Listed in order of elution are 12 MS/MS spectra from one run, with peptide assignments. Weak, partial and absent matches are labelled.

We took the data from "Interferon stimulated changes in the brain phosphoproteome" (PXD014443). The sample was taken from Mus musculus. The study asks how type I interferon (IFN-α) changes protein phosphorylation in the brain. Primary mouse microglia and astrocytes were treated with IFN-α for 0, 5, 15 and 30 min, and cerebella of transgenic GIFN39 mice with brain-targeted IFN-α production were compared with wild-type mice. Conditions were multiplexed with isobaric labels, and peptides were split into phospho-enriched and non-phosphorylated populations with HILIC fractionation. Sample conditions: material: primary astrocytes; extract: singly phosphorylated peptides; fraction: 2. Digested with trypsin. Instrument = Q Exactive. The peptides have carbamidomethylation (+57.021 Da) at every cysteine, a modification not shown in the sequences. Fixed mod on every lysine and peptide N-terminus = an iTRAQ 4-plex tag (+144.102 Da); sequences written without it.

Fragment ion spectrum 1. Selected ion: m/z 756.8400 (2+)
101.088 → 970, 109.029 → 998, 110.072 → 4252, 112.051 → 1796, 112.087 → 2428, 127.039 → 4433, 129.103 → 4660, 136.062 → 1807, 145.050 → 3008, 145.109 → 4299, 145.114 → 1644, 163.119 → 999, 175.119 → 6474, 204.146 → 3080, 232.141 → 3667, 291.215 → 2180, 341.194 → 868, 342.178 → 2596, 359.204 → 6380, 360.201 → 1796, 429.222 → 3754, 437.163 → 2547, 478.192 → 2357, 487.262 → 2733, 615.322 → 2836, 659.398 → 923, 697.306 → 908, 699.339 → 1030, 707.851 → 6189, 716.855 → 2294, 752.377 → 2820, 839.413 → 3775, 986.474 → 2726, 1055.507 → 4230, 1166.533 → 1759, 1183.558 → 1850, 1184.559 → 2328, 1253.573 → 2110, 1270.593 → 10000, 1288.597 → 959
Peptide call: SQS(+79.97)FSHQQPSR
Certainty: 99%
Other possibilities: -
Protein: Trafficking protein particle complex subunit 14 (Trappc14, Q3UTZ3); Order taken from the database: P9-S10
Ion assignments: 175.12 y1; 359.20 y3; 707.85 prec-H3PO4^2; 145.11 cleaved tag; 110.07 imm(H); 1055.51 y9-H3PO4; 839.41 y7; 429.22 b3-H3PO4; 232.14 b1; 204.15 a1; 615.32 y5; 752.38 y6; 487.26 y4; 986.47 y8; 342.18 y3-NH3; 112.09 imm(R-NH3); 1184.56 y10-H3PO4 M+1; 1183.56 y10-H3PO4; 360.20 b2; 341.19 y3-H2O

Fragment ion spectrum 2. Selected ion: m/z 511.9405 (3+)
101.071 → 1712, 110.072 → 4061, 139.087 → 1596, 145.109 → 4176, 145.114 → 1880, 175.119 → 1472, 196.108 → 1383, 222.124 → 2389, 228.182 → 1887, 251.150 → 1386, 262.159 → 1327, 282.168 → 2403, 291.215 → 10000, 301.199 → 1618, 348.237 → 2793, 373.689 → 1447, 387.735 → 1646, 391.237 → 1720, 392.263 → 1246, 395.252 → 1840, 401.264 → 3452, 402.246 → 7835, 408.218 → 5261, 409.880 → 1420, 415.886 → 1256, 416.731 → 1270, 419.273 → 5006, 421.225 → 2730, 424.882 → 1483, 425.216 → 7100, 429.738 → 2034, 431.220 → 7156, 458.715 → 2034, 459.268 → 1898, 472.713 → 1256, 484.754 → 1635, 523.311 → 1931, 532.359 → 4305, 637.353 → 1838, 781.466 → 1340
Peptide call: HLQNTS(+79.97)PLQK
Certainty: 80%
Other possibilities: HLQNT(+79.97)SPLQK (confidence 20%)
Protein: Protein TASOR 2 (Tasor2, Q5DTT3)
Ion assignments (top candidate): 291.22 y1; 402.25 y2-NH3; 419.27 y2; 532.36 y3; 145.11 cleaved tag; 110.07 imm(H); 401.26 y2-H2O; 282.17 b1; 523.31 b3; 395.25 b2; 637.35 b4; 101.07 imm(Q); 262.16 b3^2

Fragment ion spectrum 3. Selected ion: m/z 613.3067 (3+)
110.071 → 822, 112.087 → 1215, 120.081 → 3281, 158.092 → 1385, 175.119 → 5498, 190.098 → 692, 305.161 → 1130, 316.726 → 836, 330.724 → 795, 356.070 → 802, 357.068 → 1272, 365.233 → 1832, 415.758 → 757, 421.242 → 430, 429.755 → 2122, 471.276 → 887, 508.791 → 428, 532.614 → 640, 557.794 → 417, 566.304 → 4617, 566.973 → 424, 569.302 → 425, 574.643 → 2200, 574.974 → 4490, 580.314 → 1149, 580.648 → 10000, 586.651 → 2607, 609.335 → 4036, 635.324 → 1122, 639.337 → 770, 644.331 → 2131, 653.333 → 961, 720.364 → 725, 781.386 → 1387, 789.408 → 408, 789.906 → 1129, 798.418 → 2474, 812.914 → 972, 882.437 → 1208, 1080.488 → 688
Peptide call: RSKS(+79.97)ETGDSSIFR
Certainty: 98%
Other possibilities: -
Protein: Signal-induced proliferation-associated 1-like protein 1 (Sipa1l1, Q8C0T5); Order taken from the database: R1-K3, S4-E5, G7-D8, S9-F12
Ion assignments: 580.65 prec-H3PO4^3; 175.12 y1; 566.30 b8-H3PO4^2; 609.34 y5; 120.08 imm(F); 429.76 b5-H3PO4^2; 365.23 b4-H3PO4^2; 781.39 y7; 158.09 y1-NH3; 112.09 imm(R-NH3); 882.44 y8; 305.16 y2-NH3; 653.33 b10-H3PO4^2; 330.72 b3^2; 720.36 y12-H3PO4^2; 1080.49 y10-H3PO4; 508.79 b7-H3PO4^2

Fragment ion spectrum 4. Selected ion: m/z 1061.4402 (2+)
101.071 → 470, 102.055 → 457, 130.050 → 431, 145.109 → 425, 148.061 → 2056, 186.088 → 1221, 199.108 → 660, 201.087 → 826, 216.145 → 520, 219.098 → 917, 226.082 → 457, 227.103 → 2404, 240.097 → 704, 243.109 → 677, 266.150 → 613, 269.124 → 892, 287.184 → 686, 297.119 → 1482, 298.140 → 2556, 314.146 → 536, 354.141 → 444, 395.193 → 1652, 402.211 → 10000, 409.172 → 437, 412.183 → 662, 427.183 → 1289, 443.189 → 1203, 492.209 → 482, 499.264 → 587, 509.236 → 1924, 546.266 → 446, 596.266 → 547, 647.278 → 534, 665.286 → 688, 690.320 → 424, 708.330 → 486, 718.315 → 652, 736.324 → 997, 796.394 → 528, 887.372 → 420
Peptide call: AADPPAENS(+79.97)SAPEAEQGGAE
Certainty: 50%
Other possibilities: AADPPAENSS(+79.97)APEAEQGGAE (confidence 35%)
Protein: Y-box-binding protein 1 (Ybx1, P62960)
Ion assignments (top candidate): 402.21 b3; 298.14 int. PAE; 227.10 int. PE; 148.06 y1; 509.24 int. PPAEN; 395.19 int. PPAE; 427.18 int. PEAE; 186.09 int. QG; 443.19 y5-H2O; 219.10 y2; 201.09 y2-H2O; 287.18 b2; 243.11 int. QGG; 412.18 int. PAEN; 199.11 int. PE-CO; 266.15 int. PPA; 499.26 b4; 314.15 int. QGGA; 796.39 b7; 216.15 b1; 101.07 imm(Q); 102.06 imm(E); 130.05 y1-H2O; 145.11 cleaved tag; 887.37 y9

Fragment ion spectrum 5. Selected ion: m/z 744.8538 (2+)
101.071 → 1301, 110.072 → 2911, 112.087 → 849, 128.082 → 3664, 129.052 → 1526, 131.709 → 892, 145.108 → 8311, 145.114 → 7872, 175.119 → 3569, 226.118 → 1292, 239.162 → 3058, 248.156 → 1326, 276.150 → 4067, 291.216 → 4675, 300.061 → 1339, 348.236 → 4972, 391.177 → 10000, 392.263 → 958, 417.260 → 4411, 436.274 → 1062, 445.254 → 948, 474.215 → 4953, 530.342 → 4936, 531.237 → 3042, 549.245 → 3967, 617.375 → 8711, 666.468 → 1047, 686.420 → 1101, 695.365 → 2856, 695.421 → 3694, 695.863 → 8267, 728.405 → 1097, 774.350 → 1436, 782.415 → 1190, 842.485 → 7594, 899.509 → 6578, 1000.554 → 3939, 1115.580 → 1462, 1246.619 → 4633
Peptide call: MDTGPQSLS(+79.97)GK
Certainty: 98%
Other possibilities: -
Protein: General transcription factor IIF subunit 1 (Gtf2f1, Q3THK3); Order taken from the database: T3-G4, P5-Q6, S7-S9
Ion assignments: 391.18 b2; 617.38 y5-H3PO4; 145.11 cleaved tag; 695.86 prec-H3PO4^2; 842.49 y7-H3PO4; 899.51 y8-H3PO4; 348.24 y2; 474.22 b3-H2O; 530.34 y4-H3PO4; 291.22 y1; 417.26 y3-H3PO4; 276.15 b1; 549.25 b4; 1000.55 y9-H3PO4; 531.24 b4-H2O; 1115.58 y10-H3PO4; 774.35 b6; 248.16 a1; 101.07 imm(Q); 226.12 int. PQ

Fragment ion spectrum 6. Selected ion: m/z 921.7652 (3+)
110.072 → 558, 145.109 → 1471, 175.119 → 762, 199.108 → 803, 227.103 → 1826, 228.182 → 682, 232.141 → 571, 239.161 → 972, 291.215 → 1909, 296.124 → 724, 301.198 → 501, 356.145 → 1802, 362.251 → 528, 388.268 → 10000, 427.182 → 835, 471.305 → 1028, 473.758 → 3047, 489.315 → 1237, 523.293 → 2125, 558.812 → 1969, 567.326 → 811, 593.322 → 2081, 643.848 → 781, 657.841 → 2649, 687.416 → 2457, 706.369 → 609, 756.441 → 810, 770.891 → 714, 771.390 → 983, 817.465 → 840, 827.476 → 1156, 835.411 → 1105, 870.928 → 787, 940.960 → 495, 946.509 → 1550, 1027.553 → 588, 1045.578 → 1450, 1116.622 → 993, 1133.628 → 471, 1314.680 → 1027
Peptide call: SSPKEEVAS(+79.97)EPEEAAS(+79.97)PTTPK
Certainty: 99%
Other possibilities: -
Protein: Nucleolar protein 56 (Nop56, Q9D6Z1); Order taken from the database: S2-E5, S9-S16, P17-T18
Ion assignments: 388.27 y2; 473.76 b6^2; 657.84 b10-H3PO4^2; 687.42 y5; 523.29 b7^2; 593.32 b9-H3PO4^2; 558.81 b8^2; 291.22 y1; 227.10 int. EP; 356.15 int. EPE; 946.51 b6; 145.11 cleaved tag; 1045.58 b7; 489.32 y3; 827.48 y7-H3PO4; 835.41 b13-H3PO4^2; 471.31 y3-H2O; 1314.68 b10-H3PO4; 1116.62 b8; 771.39 b12-H3PO4^2 M+1; 817.47 b5; 427.18 int. PEEA; 756.44 y6-H3PO4; 199.11 int. PT; 870.93 b14-H3PO4^2; 770.89 b12-H3PO4^2; 706.37 b11-H3PO4^2; 232.14 b1

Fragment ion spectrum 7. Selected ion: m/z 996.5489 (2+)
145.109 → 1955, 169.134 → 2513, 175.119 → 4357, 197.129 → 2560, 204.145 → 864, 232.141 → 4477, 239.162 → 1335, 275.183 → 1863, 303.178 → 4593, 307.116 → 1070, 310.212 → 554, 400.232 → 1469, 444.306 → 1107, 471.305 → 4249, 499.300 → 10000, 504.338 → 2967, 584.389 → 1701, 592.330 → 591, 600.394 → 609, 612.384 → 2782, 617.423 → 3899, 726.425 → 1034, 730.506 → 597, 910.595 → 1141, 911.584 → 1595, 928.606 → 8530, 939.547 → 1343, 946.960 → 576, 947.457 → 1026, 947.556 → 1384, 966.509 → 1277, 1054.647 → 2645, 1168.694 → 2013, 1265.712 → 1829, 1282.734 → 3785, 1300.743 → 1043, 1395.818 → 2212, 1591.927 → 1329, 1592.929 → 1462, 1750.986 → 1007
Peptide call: SAPVINNGS(+79.97)PTILGKR
Certainty: 99%
Other possibilities: -
Protein: Metastasis-associated protein MTA1 (Mta1, Q8K4B0); Order taken from the database: N7-S9, P10-T11, G14-K15
Ion assignments: 499.30 b4; 928.61 y7; 303.18 b2; 232.14 b1; 175.12 y1; 471.31 a4; 617.42 y4; 1282.73 y11-H3PO4; 504.34 y3; 612.38 b5; 1054.65 y9-H3PO4; 197.13 int. PV; 169.13 int. PV-CO; 1395.82 y12-H3PO4; 1168.69 y10-H3PO4; 145.11 cleaved tag; 275.18 a2; 584.39 a5; 911.58 y7-NH3; 400.23 b3; 947.56 prec-H3PO4^2; 966.51 b9-H3PO4; 910.60 y7-H2O; 726.43 b6; 204.15 a1; 600.39 y4-NH3; 730.51 y5; 310.21 int. PVI

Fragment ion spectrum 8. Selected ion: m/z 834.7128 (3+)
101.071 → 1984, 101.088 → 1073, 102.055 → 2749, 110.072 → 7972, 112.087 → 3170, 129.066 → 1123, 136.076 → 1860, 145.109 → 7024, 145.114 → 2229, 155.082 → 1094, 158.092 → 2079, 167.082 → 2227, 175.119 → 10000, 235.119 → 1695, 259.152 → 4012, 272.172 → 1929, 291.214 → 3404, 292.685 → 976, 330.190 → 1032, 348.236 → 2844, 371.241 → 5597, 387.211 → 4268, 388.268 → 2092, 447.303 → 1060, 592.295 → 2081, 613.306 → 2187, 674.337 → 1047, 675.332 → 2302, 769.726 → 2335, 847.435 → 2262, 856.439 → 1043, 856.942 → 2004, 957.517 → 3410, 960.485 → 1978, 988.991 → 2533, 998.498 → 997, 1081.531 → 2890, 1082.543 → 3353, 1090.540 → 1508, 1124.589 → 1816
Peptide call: NAGPEPETSRPS(+79.97)PLGSYS(+79.97)PVR
Certainty: 75%
Other possibilities: NAGPEPETSRPS(+79.97)PLGS(+79.97)YSPVR (confidence 10%)
Protein: AP-4 complex accessory subunit RUSC2 (Rusc2, Q80U22)
Ion assignments (top candidate): 175.12 y1; 145.11 cleaved tag; 371.24 y3; 387.21 b3; 259.15 b1; 957.52 y9-H3PO4; 112.09 imm(R-NH3); 102.06 imm(E); 675.33 b12-H3PO4^2; 613.31 b5; 592.30 b10^2; 158.09 y1-NH3; 136.08 imm(Y); 330.19 b2

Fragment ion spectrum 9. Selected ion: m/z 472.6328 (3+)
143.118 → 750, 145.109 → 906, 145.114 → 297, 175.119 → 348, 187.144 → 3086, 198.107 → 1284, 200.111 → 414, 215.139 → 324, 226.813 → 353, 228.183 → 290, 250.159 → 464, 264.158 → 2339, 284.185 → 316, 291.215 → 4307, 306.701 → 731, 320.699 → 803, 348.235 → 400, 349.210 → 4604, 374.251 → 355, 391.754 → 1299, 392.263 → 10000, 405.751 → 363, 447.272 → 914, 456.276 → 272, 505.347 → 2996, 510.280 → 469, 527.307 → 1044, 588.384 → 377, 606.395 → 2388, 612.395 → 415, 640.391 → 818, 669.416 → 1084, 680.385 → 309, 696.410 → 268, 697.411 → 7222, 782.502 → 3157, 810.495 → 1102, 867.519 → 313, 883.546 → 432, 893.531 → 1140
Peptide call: RPELGITLTK
Certainty: 99%
Other possibilities: -
Protein: Glycogenin-1 (Gyg1, Q9R062); Order taken from the database: R1-E3
Ion assignments: 392.26 y2; 697.41 b5; 349.21 b5^2; 291.22 y1; 782.50 a6; 187.14 int. IT-CO; 505.35 y3; 606.40 y4; 264.16 b3^2; 893.53 b7-H2O; 810.50 b6; 669.42 a5; 527.31 b3; 447.27 b7-H2O^2; 145.11 cleaved tag; 640.39 b4; 320.70 b4^2; 510.28 b3-NH3; 612.40 a4; 588.38 y4-H2O; 405.75 b6^2; 374.25 y2-H2O; 215.14 int. IT; 680.39 b5-NH3; 456.28 b7^2

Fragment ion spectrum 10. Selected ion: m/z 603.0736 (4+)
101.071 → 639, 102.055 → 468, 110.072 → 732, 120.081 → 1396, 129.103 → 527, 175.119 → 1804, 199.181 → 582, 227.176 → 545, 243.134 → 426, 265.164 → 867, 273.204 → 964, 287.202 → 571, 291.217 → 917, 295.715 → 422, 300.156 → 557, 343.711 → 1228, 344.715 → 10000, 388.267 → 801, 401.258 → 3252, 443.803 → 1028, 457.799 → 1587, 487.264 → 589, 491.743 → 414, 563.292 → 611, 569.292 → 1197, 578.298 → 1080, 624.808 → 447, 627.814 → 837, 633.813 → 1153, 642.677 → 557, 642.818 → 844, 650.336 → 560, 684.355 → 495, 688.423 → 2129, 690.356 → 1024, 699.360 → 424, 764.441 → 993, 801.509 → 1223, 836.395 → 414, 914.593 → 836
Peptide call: KGVDLLLEGVQGESS(+79.97)PTRR
Certainty: 70%
Other possibilities: KGVDLLLEGVQGES(+79.97)SPTRR (confidence 20%)
Protein: Ribosomal protein S6 kinase delta-1 (Rps6kc1, Q8BLK9)
Ion assignments (top candidate): 344.72 b4^2; 401.26 b5^2; 688.42 b4; 175.12 y1; 457.80 b6^2; 801.51 b5; 578.30 y11-H3PO4^2; 265.16 y4^2; 642.82 y12-H3PO4^2; 914.59 b6; 101.07 imm(Q); 199.18 int. LL-CO; 287.20 b3^2; 300.16 int. LEG; 227.18 int. LL; 102.06 imm(E); 243.13 int. LE; 699.36 y13-H3PO4^2

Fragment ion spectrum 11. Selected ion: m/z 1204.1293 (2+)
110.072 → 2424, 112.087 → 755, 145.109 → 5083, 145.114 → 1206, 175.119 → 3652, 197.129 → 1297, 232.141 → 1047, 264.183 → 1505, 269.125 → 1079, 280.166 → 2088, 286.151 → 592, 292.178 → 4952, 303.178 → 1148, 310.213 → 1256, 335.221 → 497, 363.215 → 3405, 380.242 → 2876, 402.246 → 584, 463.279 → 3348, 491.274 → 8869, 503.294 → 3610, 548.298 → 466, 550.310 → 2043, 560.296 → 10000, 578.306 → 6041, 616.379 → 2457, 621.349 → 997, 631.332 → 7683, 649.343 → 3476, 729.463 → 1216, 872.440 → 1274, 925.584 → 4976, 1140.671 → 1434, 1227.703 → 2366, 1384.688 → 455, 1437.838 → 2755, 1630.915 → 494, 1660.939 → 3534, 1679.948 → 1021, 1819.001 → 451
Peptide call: FAQSAPGS(+79.97)PLSSQPVLITVQR
Certainty: 99%
Other possibilities: -
Protein: Forkhead box protein K2 (Foxk2, Q3UCQ1); Order taken from the database: P6-S8, P9-L10, S12-Q13, P14-V15
Ion assignments: 560.30 b4-H2O; 491.27 b3; 631.33 b5-H2O; 578.31 b4; 145.11 cleaved tag; 925.58 y8; 292.18 b1; 175.12 y1; 503.29 y4; 1660.94 y16-H3PO4; 649.34 b5; 363.22 b2; 463.28 a3; 1437.84 y13; 616.38 y5; 1227.70 y11; 550.31 a4; 264.18 a1; 1140.67 y10; 197.13 int. PV; 872.44 b8-H3PO4; 310.21 int. PVL; 729.46 y6; 303.18 y2; 621.35 a5; 112.09 imm(R-NH3); 286.15 y2-NH3; 402.25 y3; 335.22 a2; 1384.69 b13-H3PO4; 1819.00 y18-H3PO4

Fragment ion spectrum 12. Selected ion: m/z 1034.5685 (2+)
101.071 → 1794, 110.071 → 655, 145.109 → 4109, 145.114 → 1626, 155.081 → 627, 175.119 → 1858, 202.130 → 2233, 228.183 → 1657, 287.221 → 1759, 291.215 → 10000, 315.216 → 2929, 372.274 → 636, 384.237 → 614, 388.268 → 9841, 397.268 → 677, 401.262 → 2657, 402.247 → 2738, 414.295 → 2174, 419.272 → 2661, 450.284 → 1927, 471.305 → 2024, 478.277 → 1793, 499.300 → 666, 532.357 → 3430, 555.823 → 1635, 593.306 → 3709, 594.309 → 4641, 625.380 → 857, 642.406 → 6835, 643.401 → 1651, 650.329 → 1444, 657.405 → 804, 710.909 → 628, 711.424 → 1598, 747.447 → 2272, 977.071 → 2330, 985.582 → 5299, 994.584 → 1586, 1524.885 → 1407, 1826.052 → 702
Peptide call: IRIDS(+79.97)LSAQLSQLQK
Certainty: 55%
Other possibilities: IRIDSLS(+79.97)AQLSQLQK (confidence 35%)
Protein: Prelamin-A/C (Lmna, P48678)
Ion assignments (top candidate): 291.22 y1; 642.41 b4; 985.58 prec-H3PO4^2; 145.11 cleaved tag; 532.36 y3; 402.25 y2-NH3; 419.27 y2; 401.26 y2-H2O; 747.45 y5; 414.30 b2; 101.07 imm(Q); 555.82 b9-H3PO4^2; 711.42 b5-H3PO4; 625.38 b4-NH3; 397.27 b2-NH3